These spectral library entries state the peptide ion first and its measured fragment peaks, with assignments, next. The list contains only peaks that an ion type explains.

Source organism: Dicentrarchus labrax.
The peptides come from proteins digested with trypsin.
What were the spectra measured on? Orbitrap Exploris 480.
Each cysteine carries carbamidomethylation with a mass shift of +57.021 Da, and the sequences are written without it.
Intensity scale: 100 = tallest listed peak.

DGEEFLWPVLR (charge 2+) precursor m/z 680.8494
120.081 <15> <F immonium>
145.061 <7> <a2>
159.077 <3> <int. GE-CO>
159.092 <7> <W immonium>
173.056 <22> <b2>
175.119 <17> <y1>
187.072 <13> <int. GE>
197.129 <3> <int. PV>
233.166 <4> <int. FL-CO>
241.082 <8> <int. EE-H2O>
249.124 <4> <int. EF-CO>
259.091 <10> <int. EE>
261.160 <2> <int. FL>
271.177 <2> <y2-NH3>
274.104 <7> <a3>
277.119 <7> <int. EF>
284.088 <9> <b3-H2O>
288.205 <5> <y2>
302.099 <34> <b3>
316.114 <7> <int. GEE>
372.191 <2> <int. EFL-H2O>
387.272 <2> <y3>
388.153 <4> <int. EEF-H2O>
390.203 <2> <int. EFL>
406.162 <5> <int. EEF>
413.131 <8> <b4-H2O>
431.143 <20> <b4>
463.182 <2> <int. GEEF>
467.300 <7> <y4-NH3>
484.325 <98> <y4>
560.202 <5> <b5-H2O>
578.211 <11> <b5>
653.378 <5> <y5-NH3>
663.304 <2> <a6>
670.405 <100> <y5>
673.283 <2> <b6-H2O>
691.291 <7> <b6>
783.489 <67> <y6>
930.557 <55> <y7>
1041.587 <4> <y8-H2O>
1059.601 <27> <y8>
Probability: 0.99

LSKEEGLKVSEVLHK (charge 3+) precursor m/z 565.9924
129.102 <100> <y1-H2O>
130.086 <11> <y1-NH3>
147.113 <17> <y1>
173.128 <18> <a2>
201.123 <14> <b2>
216.134 <13> <int. SK>
251.150 <4> <int. LH>
266.161 <11> <y2-H2O>
284.171 <23> <y2>
397.256 <6> <y3>
406.237 <4> <y7²⁺>
443.255 <3> <b8²⁺>
458.259 <6> <b4>
470.285 <5> <y8²⁺>
483.783 <3> <b9-H2O²⁺>
492.792 <7> <b9²⁺>
493.291 <7> <b9²⁺+i>
496.325 <4> <y4>
499.286 <8> <y13³⁺>
499.622 <10> <y13³⁺+i>
528.298 <15> <y14³⁺>
555.335 <8> <y10²⁺>
559.991 <17> <p-H2O³⁺>
587.305 <5> <b5>
610.851 <4> <y11-H2O²⁺>
619.857 <8> <y11²⁺>
625.370 <6> <y5>
644.325 <9> <b6>
650.362 <4> <b12²⁺>
675.380 <11> <y12-H2O²⁺>
675.872 <8> <y12-NH3²⁺>
684.380 <26> <y12²⁺>
694.394 <6> <y6-H2O>
712.398 <40> <y6>
729.415 <4> <a7>
739.415 <5> <y13-H2O²⁺>
748.428 <27> <y13²⁺>
757.414 <14> <b7>
775.441 <6> <b14²⁺>
782.940 <8> <y14-H2O²⁺>
791.944 <46> <y14²⁺>
811.466 <27> <y7>
885.502 <5> <b8>
939.555 <7> <y8>
1109.658 <3> <y10>
1299.713 <8> <b12>
1412.802 <4> <b13>
Probability: 0.99

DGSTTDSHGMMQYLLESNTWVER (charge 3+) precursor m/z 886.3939
136.076 <90> <Y immonium>
159.092 <7> <W immonium>
175.119 <37> <y1>
304.161 <15> <y2>
403.231 <16> <y3>
589.311 <20> <y4>
615.724 <9> <b12-H2O²⁺>
616.230 <9> <b12-H2O²⁺+i>
624.734 <19> <b12²⁺>
690.359 <16> <y5>
706.263 <21> <b13²⁺>
804.400 <26> <y6>
874.405 <11> <y7-NH3>
891.431 <78> <y7>
989.361 <25> <b10>
1002.464 <15> <y8-H2O>
1003.460 <17> <y8-H2O+i>
1020.476 <100> <y8>
1115.549 <9> <y9-H2O>
1120.408 <21> <b11>
1133.559 <84> <y9>
1246.640 <23> <y10>
1248.453 <51> <b12>
1524.608 <17> <b14>
Probability: 0.99